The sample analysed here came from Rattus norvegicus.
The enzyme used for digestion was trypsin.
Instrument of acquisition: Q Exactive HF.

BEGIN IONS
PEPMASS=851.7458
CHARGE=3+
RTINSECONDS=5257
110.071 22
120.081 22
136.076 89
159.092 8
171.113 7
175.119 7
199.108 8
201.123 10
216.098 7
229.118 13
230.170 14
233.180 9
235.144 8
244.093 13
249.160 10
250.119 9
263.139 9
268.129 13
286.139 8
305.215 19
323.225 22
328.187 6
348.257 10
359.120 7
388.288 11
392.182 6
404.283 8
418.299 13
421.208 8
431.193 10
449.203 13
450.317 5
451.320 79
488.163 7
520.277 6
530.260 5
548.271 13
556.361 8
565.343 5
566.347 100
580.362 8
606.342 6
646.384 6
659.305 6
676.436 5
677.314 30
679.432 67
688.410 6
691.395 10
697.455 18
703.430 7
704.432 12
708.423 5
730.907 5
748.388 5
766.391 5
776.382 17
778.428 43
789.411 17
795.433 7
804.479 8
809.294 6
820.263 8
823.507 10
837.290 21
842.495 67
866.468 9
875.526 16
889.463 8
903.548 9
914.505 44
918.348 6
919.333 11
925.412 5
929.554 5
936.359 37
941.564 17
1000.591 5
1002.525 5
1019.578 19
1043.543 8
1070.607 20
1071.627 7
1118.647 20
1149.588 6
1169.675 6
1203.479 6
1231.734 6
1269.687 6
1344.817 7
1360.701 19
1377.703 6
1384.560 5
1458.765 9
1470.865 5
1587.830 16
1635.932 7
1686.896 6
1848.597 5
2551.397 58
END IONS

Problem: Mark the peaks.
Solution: y1 +K[TMTpro] = 451.320, y2 +D = 566.347, y3 +L = 679.432, y4 +Y = 842.495, y5 +V = 941.564, y6 +E = 1070.607, y7 +V = 1169.675, b2 +NE = 244.093, b3 +D = 359.120, b4 +E = 488.163, b7 +EGY = 837.290, b8 +V = 936.359, b12 = 1384.560, b7-NH3 = 820.263, b8-H2O = 918.348, b8-NH3 = 919.333, b11-H2O = 1203.479, a2 = 216.098, a7 = 809.294, int. PTS-H2O = 268.129, int. PTS = 286.139, int. VEV = 328.187, int. YVE = 392.182, int. EGYV = 449.203, int. PTSYV = 548.271, int. PTSYVE = 677.314, Y immonium = 136.076, intact tag = 305.215

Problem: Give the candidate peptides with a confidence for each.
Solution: NEDEEGYVPTSYVEVYLDK[TMTpro]
Probability correct: 0.99
Competing matches: none close

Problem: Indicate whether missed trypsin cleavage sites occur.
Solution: No.

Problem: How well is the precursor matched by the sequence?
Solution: The calculated m/z is 851.7450, so the error is +1.0 ppm.

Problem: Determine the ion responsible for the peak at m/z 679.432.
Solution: You are looking at y3 at m/z 679.432, which corresponds to the last 3 residues (LDK), charge 1+.